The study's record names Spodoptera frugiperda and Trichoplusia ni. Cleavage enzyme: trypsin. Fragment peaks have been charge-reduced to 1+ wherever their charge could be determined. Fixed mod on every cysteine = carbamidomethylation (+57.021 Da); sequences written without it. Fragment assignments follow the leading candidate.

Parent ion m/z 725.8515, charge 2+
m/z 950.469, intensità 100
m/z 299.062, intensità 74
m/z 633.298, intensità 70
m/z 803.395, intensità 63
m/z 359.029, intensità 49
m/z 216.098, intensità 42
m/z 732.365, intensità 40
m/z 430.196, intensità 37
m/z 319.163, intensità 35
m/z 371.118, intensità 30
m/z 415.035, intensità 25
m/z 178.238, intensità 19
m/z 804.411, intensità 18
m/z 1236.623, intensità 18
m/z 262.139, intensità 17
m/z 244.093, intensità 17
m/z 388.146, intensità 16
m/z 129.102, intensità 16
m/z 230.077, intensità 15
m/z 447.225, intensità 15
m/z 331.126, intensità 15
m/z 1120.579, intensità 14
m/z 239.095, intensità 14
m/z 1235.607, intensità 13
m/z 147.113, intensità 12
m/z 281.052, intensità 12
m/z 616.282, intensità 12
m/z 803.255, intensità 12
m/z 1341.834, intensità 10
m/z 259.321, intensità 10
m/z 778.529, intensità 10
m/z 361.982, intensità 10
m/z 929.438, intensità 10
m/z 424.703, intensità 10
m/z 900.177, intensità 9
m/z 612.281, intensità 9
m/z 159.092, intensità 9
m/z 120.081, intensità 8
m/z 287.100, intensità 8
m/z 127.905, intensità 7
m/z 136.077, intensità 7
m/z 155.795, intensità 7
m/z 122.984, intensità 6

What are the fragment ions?
147.113 is y1; 262.139 is y2; 319.163 is y3; 447.225 is y4; 633.298 is y5; 732.365 is y6; 803.395 is y7; 950.469 is y8; 1120.579 is y10; 1235.607 is y11; 216.098 is b2; 331.126 is b3; 388.146 is b4; 129.102 is y1-18; 430.196 is y4-17; 616.282 is y5-17; 371.118 is b4-17; 230.077 is internal ND; 287.100 is internal NDG; 120.081 is Imm-F; 159.092 is Imm-W

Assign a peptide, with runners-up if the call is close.
TNDGLFAVWQGN[Deamidated]K
Match probability: 0.99

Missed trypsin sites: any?
No missed cleavages.

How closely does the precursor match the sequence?
Referenced to the computed m/z of 725.8517, the error is -0.3 ppm.

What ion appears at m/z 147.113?
The ion y1 accounts for m/z 147.113: the last residue (K), charge 1+.